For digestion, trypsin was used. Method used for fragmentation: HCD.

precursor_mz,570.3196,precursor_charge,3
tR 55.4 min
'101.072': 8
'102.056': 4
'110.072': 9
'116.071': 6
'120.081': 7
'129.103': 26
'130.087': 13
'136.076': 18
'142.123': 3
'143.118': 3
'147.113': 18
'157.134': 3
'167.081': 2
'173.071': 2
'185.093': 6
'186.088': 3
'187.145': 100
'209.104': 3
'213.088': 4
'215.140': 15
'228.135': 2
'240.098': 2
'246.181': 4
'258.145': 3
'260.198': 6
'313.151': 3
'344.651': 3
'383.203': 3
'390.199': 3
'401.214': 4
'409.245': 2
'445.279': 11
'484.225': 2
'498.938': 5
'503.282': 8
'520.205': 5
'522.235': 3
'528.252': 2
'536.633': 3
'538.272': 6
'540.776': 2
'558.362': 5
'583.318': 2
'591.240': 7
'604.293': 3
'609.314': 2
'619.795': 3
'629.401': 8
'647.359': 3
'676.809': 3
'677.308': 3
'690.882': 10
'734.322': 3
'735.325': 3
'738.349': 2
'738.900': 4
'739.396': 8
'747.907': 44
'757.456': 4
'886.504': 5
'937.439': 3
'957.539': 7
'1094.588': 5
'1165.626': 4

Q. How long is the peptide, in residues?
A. Residues: 16.

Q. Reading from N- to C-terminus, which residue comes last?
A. That is lysine (K).

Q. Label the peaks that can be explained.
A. 147.113 [y1+ +K] | 260.198 [y2+ +L] | 445.279 [y4+ +GQ] | 558.362 [y5+ +I] | 629.401 [y6+ +A] | 757.456 [y7+ +Q] | 886.504 [y8+ +E] | 957.539 [y9+ +A] | 1094.588 [y10+ +H] | 1165.626 [y11+ +A] | 583.318 [y11++] | 647.359 [y12++ +K] | 690.882 [y13++ +S] | 747.907 [y14++ +N] | 498.938 [y14+++] | 536.633 [y15+++ +I] | 215.140 [b2+ +TI] | 540.776 [b10++] | 129.103 [y1-H2O+] | 130.087 [y1-NH3+] | 738.900 [y14-H2O++] | 739.396 [y14-NH3++] | 187.145 [a2+] | 186.088 [internal GQ] | 209.104 [internal AH] | 228.135 [internal IN] | 401.214 [internal NSKA] | 101.072 [immonium Q] | 102.056 [immonium E] | 110.072 [immonium H]

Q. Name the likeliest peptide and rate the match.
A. TINSKAHAEQAIGQLK
Match confidence: 99%